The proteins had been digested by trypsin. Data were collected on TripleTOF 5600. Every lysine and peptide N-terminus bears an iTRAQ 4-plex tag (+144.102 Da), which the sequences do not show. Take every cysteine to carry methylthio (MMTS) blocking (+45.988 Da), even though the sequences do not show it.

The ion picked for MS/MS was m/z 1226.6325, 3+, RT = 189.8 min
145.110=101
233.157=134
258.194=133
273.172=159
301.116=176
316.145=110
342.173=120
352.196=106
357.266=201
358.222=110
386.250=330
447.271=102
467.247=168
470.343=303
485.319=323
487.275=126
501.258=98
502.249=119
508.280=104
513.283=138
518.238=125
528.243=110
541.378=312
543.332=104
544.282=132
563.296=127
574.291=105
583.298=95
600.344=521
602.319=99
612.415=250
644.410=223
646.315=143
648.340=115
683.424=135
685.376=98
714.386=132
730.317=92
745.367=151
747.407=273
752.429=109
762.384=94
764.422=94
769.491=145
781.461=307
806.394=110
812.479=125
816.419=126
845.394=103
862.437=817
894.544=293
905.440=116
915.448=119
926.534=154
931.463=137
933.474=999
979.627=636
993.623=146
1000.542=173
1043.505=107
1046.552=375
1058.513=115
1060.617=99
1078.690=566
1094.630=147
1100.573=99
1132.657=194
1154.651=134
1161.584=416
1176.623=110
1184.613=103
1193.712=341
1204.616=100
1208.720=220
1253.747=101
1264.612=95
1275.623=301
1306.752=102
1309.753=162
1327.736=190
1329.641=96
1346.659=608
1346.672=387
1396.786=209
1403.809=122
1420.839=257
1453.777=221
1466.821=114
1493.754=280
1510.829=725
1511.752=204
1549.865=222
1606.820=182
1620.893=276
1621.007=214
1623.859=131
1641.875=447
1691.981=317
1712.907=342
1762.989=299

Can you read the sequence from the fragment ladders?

The precursor m/z of 1226.6325 at charge 3+ translates to a neutral mass of 3676.876 Da.

Beginning at water plus a proton (19.018), read the y ions from the C-terminus:
y(n) 644.410: +625.392 = a stretch that the mass alone does not identify
y(n) 781.461: +137.051 = H
y(n) 894.544: +113.083 = L/I
y(n) 993.623: +99.079 = V
y(n) 1208.720: +215.097 = possibly N + T, or Q + S (order not shown)
y(n) 1309.753: +101.033 = T
y(n) 1396.786: +87.033 = S
y(n) 1510.829: +114.043 = possibly N, or G + G
y(n) 1641.875: +131.046 = M
y(n) 1712.907: +71.032 = A
How far from the last y ion to MH+? 1964.98 = a stretch that the mass alone does not identify

b series, read from the N-terminus, beginning at a proton (1.007):
b1 273.172: +272.165 = Q with the terminal +144.10
b2 386.250: +113.078 = L/I
b3 485.319: +99.069 = V
b4 600.344: +115.025 = D
b5 747.407: +147.063 = F
b6 862.437: +115.030 = D
b7 933.474: +71.037 = A
b8 1046.552: +113.078 = L/I
b9 1161.584: +115.032 = D
b10 1275.623: +114.039 = N
b11 1346.672: +71.049 = A
b12 1493.754: +147.082 = F
b13 1606.820: +113.066 = L/I

From b 1606.820, y 1712.907 and the neutral mass: 359.16 = a stretch that the mass alone does not identify

So far the sequence reads QLVDFDALDNAFL[359.16]AM[114.043]ST[215.097]VLH[625.392], with masses in place of the unread parts. L is written for L/I.

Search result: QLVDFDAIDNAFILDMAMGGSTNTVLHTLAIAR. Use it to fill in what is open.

The gap of 359.16 is LDM, calculated 359.151.
The gap of 114.043 is GG, calculated 114.043.
The gap of 215.097 is NT, calculated 215.091.
The gap of 625.392 is TLAIAR, calculated 625.391.
The whole peptide comes to 3676.871 Da, against 3676.876 measured.

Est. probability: 99%
Interpreted peaks:
| m/z | ion |
|---|---|
| 145.11 | intact tag |
| 273.17 | b1 |
| 301.12 | int. DNA |
| 352.20 | int. LHT |
| 386.25 | b2 |
| 485.32 | b3 |
| 600.34 | b4 |
| 644.41 | y6 |
| 747.41 | b5 |
| 781.46 | y7 |
| 862.44 | b6 |
| 894.54 | y8 |
| 933.47 | b7 |
| 993.62 | y9 |
| 1046.55 | b8 |
| 1161.58 | b9 |
| 1208.72 | y11 |
| 1275.62 | b10 |
| 1309.75 | y12 |
| 1329.64 | b11-17 |
| 1346.67 | b11 |
| 1396.79 | y13 |
| 1493.75 | b12 |
| 1510.83 | y15 |
| 1606.82 | b13 |
| 1623.86 | y16-18 |
| 1641.88 | y16 |
| 1712.91 | y17 |